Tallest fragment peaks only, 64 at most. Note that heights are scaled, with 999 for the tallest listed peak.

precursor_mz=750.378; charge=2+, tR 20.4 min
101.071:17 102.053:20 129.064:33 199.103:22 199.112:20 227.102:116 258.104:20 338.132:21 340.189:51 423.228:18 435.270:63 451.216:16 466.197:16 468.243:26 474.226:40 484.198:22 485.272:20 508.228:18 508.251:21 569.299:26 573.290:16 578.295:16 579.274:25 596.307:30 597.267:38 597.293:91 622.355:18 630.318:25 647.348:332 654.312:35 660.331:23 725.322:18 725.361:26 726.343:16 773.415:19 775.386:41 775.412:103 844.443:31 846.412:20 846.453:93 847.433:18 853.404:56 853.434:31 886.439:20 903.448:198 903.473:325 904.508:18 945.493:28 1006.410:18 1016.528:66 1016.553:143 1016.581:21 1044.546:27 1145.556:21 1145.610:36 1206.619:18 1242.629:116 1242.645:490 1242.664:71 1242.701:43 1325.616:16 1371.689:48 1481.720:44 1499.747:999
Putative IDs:
1. GAEPELGAQPDFLR | confident, 99%
Mods: none | Elemental formula: C66H102N18O22 | Monoisotopic mass: 1498.7416 Da | Intensity explained: 73% | Bond coverage: 10 of 13 | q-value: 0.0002 | Order not fixed by the main ion series: G1-A2, P10-D11, F12-L13
Peak annotations: y3 (435.270) | y5 (647.348) | y6 (775.412) | y7 (846.453) | y8 (903.473) | y9 (1016.553) | y10 (1145.610) | y10^2+ (573.290) | y11 (1242.645) | y12 (1371.689) | b2 (129.064) | b3 (258.104) | b5 (484.198) | b6 (597.293) | b7 (654.312) | b8 (725.361) | b9 (853.404) | b13 (1325.616) | y5-NH3 (630.318) | y8-NH3 (886.439) | b5-H2O (466.197) | b6-H2O (579.274) | a2 (101.071) | precursor (1499.747) | int(EP) (227.102) | int(PEL) (340.189) | int(PELGA) (468.243) | int(PELGAQ) (596.307) | imm. E (102.053)

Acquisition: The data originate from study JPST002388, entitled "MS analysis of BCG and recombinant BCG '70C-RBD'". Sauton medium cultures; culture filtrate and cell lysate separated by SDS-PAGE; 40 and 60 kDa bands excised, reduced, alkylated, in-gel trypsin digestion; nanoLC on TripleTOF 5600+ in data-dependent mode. The sample: organism: Mycobacterium bovis BCG; medium: Sauton medium; extract: SDS-PAGE gel band, in-gel trypsin digest. The sample was digested using trypsin. Tandem mass spectra were obtained on TripleTOF 5600.